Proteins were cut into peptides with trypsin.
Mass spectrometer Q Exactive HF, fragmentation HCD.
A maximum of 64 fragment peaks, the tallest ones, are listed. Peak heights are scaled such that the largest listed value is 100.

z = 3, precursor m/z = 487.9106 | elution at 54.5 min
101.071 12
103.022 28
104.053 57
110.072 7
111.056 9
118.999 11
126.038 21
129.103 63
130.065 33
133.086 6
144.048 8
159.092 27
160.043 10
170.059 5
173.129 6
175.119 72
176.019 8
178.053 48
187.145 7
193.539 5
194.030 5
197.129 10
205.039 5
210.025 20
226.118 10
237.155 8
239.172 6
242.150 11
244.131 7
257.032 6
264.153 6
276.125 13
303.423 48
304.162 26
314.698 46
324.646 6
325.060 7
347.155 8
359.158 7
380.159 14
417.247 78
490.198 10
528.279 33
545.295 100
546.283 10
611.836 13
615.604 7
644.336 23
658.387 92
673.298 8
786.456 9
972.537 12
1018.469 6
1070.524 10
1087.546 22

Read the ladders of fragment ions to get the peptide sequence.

Precursor: m/z 487.9106; charge: 3+; neutral mass: 1460.710 Da.

Reading the y ions from the C-terminus, with water plus a proton (19.018) as the start:
y1 175.119: +156.101 = R
y2 304.162: +129.043 = E
y3 417.247: +113.085 = L/I
y4 545.295: +128.048 = Q
y5 658.387: +113.092 = L/I
y6 786.456: +128.069 = Q
y7 972.537: +186.081 = W
y8 1087.546: +115.009 = D
Last y ion to MH+: 374.17 = an unassigned stretch

Result: {374.17}DWQLQLER, incomplete where a mass is shown. L = Leu or Ile.

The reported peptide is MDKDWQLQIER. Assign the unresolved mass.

374.17 = MDK (calculated 374.162)
Its calculated mass is 1460.708 Da, and the precursor gives 1460.710.

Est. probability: 99%
Labelled peaks:
- 101.071: immonium Q
- 104.053: immonium M
- 159.092: immonium W
- 175.119: y1
- 242.150: int QL
- 244.131: int DK
- 264.153: y4-H2O^2+
- 304.162: y2
- 359.158: int DKD
- 417.247: y3
- 490.198: b4
- 528.279: y4-NH3
- 545.295: y4
- 658.387: y5
- 786.456: y6
- 972.537: y7
- 1070.524: y8-NH3
- 1087.546: y8